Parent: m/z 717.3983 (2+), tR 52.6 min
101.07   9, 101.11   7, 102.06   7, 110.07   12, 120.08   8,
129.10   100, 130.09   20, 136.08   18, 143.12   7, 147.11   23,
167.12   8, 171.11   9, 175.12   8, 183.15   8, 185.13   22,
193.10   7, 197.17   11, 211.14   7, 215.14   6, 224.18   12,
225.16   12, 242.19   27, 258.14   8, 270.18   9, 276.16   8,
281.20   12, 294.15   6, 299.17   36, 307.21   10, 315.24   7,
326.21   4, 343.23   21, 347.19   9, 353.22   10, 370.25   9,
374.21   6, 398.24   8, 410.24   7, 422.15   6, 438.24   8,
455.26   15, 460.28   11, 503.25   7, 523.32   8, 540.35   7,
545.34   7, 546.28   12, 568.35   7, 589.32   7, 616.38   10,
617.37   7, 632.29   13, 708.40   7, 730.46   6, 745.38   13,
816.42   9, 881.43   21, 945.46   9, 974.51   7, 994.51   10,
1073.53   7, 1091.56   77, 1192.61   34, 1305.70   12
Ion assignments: y_1 = 147.11, y_2 = 276.16, y_3 = 347.19, y_4 = 460.28, y_5 = 589.32, y_7 = 881.43, y_8 = 994.51, y_9 = 1091.56, y_9++ = 546.28, y_10 = 1192.61, y_11 = 1305.70, b_2 = 242.19, b_3 = 343.23, b_8 = 974.51, y_1-H2O = 129.10, y_1-NH3 = 130.09, y_2-H2O = 258.14, b_2-H2O = 224.18, b_2-NH3 = 225.16, b_3-NH3 = 326.21, a_1 = 101.11, a_3 = 315.24, parent-H2O++ = 708.40, internal-PI-CO = 183.15, internal-LA = 185.13, internal-PI = 211.14, internal-LT = 215.14, internal-PIY = 374.21, internal-PIYE = 503.25, internal-PIYEE = 632.29, internal-PIYEEL = 745.38, immonium E = 102.06, immonium Y = 136.08
Likeliest peptide: KLTPIYEELAQ[Deamidated]K
Posterior probability: 0.99
Elemental formula: C66H108N14O21 | Mass error: +0.5 ppm | Bonds covered: 10 of 11 | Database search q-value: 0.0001 | Protein: Protein disulfide-isomerase (Q9TWZ1) | Protein positions: 399-410 | Order not shown by the fragments: Y6-E7

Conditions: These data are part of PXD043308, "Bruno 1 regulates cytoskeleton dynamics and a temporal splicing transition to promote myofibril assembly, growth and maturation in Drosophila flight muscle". The sample under study is from Drosophila melanogaster. Sample details: material: flight muscle. The digestion used trypsin. The measurements used Q Exactive HF as the mass spectrometer and HCD for fragmentation.